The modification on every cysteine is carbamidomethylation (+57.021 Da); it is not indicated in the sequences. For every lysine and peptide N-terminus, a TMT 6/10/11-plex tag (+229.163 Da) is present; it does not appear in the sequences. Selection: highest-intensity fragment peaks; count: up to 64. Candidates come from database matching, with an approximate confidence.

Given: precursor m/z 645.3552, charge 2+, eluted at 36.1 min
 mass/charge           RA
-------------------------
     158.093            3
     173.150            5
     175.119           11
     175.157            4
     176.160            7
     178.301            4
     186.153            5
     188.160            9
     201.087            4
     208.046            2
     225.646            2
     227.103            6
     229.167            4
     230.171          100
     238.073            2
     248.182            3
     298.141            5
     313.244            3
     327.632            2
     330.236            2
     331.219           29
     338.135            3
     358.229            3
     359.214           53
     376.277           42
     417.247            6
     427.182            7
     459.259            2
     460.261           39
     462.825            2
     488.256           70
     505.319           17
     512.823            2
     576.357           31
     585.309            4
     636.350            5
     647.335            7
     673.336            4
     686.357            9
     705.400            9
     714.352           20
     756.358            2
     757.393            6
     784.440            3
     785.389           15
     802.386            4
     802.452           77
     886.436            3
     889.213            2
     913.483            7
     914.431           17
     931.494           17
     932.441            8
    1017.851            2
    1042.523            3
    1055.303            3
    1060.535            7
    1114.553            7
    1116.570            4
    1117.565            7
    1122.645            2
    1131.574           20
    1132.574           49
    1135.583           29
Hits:
1. EEEPAEK, tentative
2. EEEAPEK, speculative
These differ by one swap of neighbours.
Observed mass: 1288.696 Da
Peaks accounted for for the leading candidate:
201.087 internal AE
227.103 internal EP
230.171 intact tag
298.141 internal EPA
331.219 a1
359.214 b1
376.277 y1
427.182 internal EEPA
460.261 a2
488.256 b2
505.319 y2
576.357 y3
636.350 p-H2O²⁺
686.357 a4
714.352 b4
757.393 a5
784.440 y5-H2O
785.389 b5
802.452 y5
886.436 a6
913.483 y6-H2O
914.431 b6
931.494 y6

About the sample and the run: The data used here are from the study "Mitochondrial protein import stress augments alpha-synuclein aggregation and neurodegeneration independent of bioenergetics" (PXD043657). The sample was sourced from Mus musculus. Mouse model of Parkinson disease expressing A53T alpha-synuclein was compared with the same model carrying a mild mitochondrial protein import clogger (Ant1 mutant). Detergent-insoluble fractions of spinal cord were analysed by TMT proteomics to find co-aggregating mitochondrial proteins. Triton X-100 insoluble spinal cord fraction, EasyPep trypsin/Lys-C digestion, TMT labelling, pooled, high-pH reversed-phase fractionation into 8 fractions, 135 min nanoLC gradient, Orbitrap Fusion Lumos, MS2 at 50k resolution. Peptides were generated by digestion with trypsin. These spectra were measured on Orbitrap Fusion Lumos.